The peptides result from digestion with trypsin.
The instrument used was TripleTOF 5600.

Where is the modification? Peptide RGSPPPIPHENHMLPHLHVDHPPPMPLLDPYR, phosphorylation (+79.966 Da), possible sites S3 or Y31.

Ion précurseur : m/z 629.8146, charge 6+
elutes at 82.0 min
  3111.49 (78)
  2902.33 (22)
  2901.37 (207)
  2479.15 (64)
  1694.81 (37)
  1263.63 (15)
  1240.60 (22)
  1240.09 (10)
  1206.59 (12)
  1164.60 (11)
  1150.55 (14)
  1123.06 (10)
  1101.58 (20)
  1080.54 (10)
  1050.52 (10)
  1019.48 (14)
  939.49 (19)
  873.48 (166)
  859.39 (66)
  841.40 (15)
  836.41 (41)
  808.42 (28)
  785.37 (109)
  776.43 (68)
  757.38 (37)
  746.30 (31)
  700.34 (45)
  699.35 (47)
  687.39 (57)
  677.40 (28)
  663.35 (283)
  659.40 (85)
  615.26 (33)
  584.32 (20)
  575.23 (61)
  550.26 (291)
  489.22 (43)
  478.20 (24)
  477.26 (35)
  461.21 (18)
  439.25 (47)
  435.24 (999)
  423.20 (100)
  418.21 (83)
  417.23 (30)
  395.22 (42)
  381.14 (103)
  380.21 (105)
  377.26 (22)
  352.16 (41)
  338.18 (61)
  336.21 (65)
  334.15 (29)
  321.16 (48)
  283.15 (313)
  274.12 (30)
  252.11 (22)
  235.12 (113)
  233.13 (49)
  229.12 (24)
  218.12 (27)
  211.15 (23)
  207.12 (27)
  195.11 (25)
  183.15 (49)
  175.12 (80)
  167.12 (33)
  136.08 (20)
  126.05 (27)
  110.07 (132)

y3 at 435.24, y4 at 550.26 and y5 at 663.35 will fit S3 but will not fit Y31. The modification sits at S3, so the peptide is RGS[Phospho]PPPIPHENHMLPHLHVDHPPPMPLLDPYR.

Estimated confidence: very high, 99%
Annotated peaks: [(110.07, "immonium H"), (136.08, "immonium Y"), (167.12, "int PP-CO"), (175.12, "y1"), (195.11, "int PP"), (218.12, "y3++"), (235.12, "int PH"), (252.11, "int NH"), (283.15, "b3-H3PO4"), (321.16, "y2-NH3"), (338.18, "y2"), (352.16, "int HVD"), (380.21, "b4-H3PO4"), (381.14, "b3"), (417.23, "y3-H2O"), (418.21, "y3-NH3"), (423.20, "int PPPM"), (435.24, "y3"), (439.25, "int PLLD"), (477.26, "b5-H3PO4"), (478.20, "int PHEN"), (489.22, "int HVDH"), (550.26, "y4"), (575.23, "b5"), (663.35, "y5"), (687.39, "b7-H3PO4"), (746.30, "int PHENHM"), (757.38, "a7"), (776.43, "y6"), (785.37, "b7"), (873.48, "y7"), (1019.48, "b9"), (1101.58, "y9"), (1164.60, "b11-H3PO4"), (1206.59, "y31+++"), (1240.09, "b21++"), (1240.60, "b21++ iso1"), (2479.15, "b21"), (2901.37, "b25"), (3111.49, "b27")]